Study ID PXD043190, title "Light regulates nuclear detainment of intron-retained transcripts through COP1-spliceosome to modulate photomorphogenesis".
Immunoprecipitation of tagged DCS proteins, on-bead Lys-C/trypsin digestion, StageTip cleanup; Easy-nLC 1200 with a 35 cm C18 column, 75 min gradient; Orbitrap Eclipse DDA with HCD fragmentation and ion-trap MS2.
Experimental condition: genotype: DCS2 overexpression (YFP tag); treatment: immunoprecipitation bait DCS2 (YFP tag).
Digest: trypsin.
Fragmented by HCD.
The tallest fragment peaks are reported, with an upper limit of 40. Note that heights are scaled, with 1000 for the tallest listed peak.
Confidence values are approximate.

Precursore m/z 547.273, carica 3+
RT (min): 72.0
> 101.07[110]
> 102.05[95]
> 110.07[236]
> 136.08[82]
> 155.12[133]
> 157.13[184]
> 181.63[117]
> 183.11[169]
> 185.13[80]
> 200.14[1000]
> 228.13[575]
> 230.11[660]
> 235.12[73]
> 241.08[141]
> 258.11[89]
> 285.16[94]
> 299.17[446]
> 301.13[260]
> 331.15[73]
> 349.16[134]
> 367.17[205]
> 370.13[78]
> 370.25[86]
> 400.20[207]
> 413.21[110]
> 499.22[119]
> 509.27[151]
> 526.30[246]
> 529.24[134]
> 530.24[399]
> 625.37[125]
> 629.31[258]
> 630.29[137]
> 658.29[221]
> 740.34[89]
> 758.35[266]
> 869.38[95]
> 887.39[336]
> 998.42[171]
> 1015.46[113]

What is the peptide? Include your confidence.
NIAIGGVQEEVYHPN - near certain

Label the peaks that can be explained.
y2 230.11, y3 367.17, y4 530.24, y5 629.31, y6 758.35, y7 887.39, y8 1015.46, b2 228.13, b3 299.17, b6 526.30, b7 625.37, y3-H2O 349.16, y6-H2O 740.34, y7-H2O 869.38, y8-NH3 998.42, y8-H2O++ 499.22, b6-NH3 509.27, a2 200.14, int. IA-CO 157.13, int. IA 185.13, int. HP 235.12, int. QE 258.11, int. GVQ 285.16, int. YH 301.13, int. VYH 400.20, int. EVYH 529.24, immonium Q 101.07, immonium E 102.05, immonium H 110.07, immonium Y 136.08

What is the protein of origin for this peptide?
Aquaporin TIP1-2 (TIP1-2, Q41963), residues 5 to 19.

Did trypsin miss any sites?
There are none.